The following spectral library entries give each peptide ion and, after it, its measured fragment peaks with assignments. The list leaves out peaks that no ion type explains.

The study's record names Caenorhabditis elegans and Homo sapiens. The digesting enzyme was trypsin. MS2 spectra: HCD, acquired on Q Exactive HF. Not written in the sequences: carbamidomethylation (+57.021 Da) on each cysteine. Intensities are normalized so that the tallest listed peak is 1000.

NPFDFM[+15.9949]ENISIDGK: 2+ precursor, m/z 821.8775
m/z 120.081: 895 (imm. F),
m/z 129.102: 404 (y(1)-H2O),
m/z 130.086: 114 (y(1)-NH3),
m/z 147.113: 275 (y(1)),
m/z 173.129: 97 (int(IS-CO)),
m/z 184.108: 318 (a(2)),
m/z 186.124: 158 (y(2)-H2O),
m/z 187.107: 89 (y(2)-NH3),
m/z 195.076: 237 (b(2)-NH3),
m/z 201.123: 114 (int(IS)),
m/z 204.134: 1000 (y(2)),
m/z 212.103: 312 (b(2)),
m/z 217.133: 279 (int(PF-CO)),
m/z 235.107: 117 (int(FD-CO)),
m/z 244.094: 71 (int(EN)),
m/z 245.128: 134 (int(PF)),
m/z 263.102: 112 (int(FD)),
m/z 277.085: 68 (int(M[+15.9949]E)),
m/z 295.110: 72 (int(FM[+15.9949])),
m/z 301.149: 102 (y(3)-H2O),
m/z 319.161: 840 (y(3)),
m/z 341.161: 249 (b(3)-H2O),
m/z 342.144: 469 (b(3)-NH3),
m/z 359.172: 286 (b(3)),
m/z 360.155: 412 (int(PFD)),
m/z 424.155: 71 (int(FM[+15.9949]E)),
m/z 432.245: 287 (y(4)),
m/z 457.171: 144 (b(4)-NH3),
m/z 474.198: 210 (b(4)),
m/z 519.278: 890 (y(5)),
m/z 632.364: 202 (y(6)),
m/z 746.405: 178 (y(7)),
m/z 764.858: 137 (y(13)²⁺),
m/z 783.301: 66 (int(PFDFM[+15.9949]E)),
m/z 857.432: 104 (y(8)-H2O),
m/z 875.453: 222 (y(8)),
m/z 897.339: 86 (b(7)),
m/z 958.488: 190 (y(9)-CH4SO),
m/z 1022.488: 148 (y(9)),
m/z 1105.553: 183 (y(10)-CH4SO),
m/z 1169.560: 171 (y(10)),
m/z 1220.580: 261 (y(11)-CH4SO),
m/z 1284.581: 245 (y(11)),
m/z 1367.642: 98 (y(12)-CH4SO),
m/z 1431.651: 120 (y(12))
P(correct): 99%

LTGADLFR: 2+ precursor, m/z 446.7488
m/z 74.061: 33 (imm. T),
m/z 86.097: 1000 (imm. L/I),
m/z 88.040: 12 (imm. D),
m/z 120.081: 66 (imm. F),
m/z 131.081: 24 (int(TG-CO)),
m/z 158.092: 12 (y(1)-NH3),
m/z 159.077: 31 (int(TG)),
m/z 175.119: 98 (y(1)),
m/z 187.144: 206 (a(2)),
m/z 197.129: 21 (b(2)-H2O),
m/z 201.124: 115 (int(DL-CO)),
m/z 215.139: 82 (b(2)),
m/z 229.118: 71 (int(DL)),
m/z 244.093: 26 (int(GAD)),
m/z 254.150: 25 (b(3)-H2O),
m/z 305.160: 31 (y(2)-NH3),
m/z 322.187: 29 (y(2)),
m/z 357.179: 12 (int(GADL)),
m/z 435.272: 108 (y(3)),
m/z 533.275: 12 (y(4)-NH3),
m/z 550.296: 54 (y(4)),
m/z 621.338: 33 (y(5)),
m/z 678.357: 274 (y(6)),
m/z 779.411: 174 (y(7))
P(correct): 99%

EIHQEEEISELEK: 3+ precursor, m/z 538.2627
m/z 129.103: 822 (y(1)-H2O),
m/z 130.087: 547 (y(1)-NH3),
m/z 147.113: 1000 (y(1)),
m/z 215.140: 314 (a(2)),
m/z 243.133: 161 (b(2)),
m/z 258.144: 330 (y(2)-H2O),
m/z 276.156: 331 (y(2)),
m/z 312.155: 120 (int(EIS-H2O)),
m/z 330.167: 226 (int(EIS)),
m/z 362.182: 239 (b(3)-H2O),
m/z 380.194: 135 (b(3)),
m/z 389.239: 382 (y(3)),
m/z 490.243: 224 (b(4)-H2O),
m/z 518.279: 127 (y(4)),
m/z 605.317: 870 (y(5)),
m/z 619.286: 250 (b(5)-H2O),
m/z 637.297: 139 (b(5)),
m/z 718.400: 247 (y(6)),
m/z 748.324: 177 (b(6)-H2O),
m/z 766.337: 182 (b(6)),
m/z 877.366: 117 (b(7)-H2O),
m/z 895.370: 197 (b(7))
P(correct): 99%